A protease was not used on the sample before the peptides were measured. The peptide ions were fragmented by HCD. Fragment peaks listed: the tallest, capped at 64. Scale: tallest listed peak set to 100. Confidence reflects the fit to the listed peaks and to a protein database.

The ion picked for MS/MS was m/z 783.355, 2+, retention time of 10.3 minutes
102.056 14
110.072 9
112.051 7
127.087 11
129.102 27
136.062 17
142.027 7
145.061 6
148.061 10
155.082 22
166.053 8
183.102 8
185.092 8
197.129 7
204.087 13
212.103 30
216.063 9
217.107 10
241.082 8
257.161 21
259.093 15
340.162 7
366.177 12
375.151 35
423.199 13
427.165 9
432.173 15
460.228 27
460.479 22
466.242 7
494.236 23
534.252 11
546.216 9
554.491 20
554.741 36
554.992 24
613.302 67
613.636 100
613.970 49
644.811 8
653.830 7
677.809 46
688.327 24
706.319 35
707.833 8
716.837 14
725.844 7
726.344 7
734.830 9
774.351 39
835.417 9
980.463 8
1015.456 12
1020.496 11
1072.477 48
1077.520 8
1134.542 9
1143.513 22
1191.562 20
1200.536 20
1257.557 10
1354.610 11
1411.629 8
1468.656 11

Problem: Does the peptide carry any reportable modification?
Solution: None.

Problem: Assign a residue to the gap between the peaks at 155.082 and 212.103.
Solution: Subtraction gives 57.021, which matches the residue mass of glycine (G) (57.021).

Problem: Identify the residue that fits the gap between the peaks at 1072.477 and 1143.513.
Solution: That is a gap of 71.036, so it matches alanine (A) (residue mass 71.037).

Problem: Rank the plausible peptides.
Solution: PGGPGGAGGARGGAGGGPSGD, 90%

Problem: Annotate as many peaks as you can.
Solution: 375.151 y4, 432.173 y5, 546.216 y7, 1015.456 y13, 1072.477 y14, 1143.513 y15, 1200.536 y16, 1257.557 y17, 1354.610 y18, 677.809 y18++, 1411.629 y19, 706.319 y19++, 1468.656 y20, 734.830 y20++, 155.082 b2, 212.103 b3, 366.177 b5, 423.199 b6, 494.236 b7, 835.417 b11, 1020.496 b14, 1077.520 b15, 1134.542 b16, 1191.562 b17, 644.811 b18++, 688.327 b19++, 716.837 b20++, 707.833 b20-H2O++, 127.087 a2, 466.242 a7, 774.351 precursor-H2O++, 145.061 internal SG, 185.092 internal PS, 340.162 internal PGGAG

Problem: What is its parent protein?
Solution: Neurogranin (Nrgn, P60761), residues 58 to 78.

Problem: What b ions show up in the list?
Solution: b2, b3, b5, b6, b7, b11, b14, b15, b16, b17, b18, b19 and b20.

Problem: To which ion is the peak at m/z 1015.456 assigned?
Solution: The signal at m/z 1015.456 is annotated y13: the last 13 residues (GARGGAGGGPSGD), charge 1+.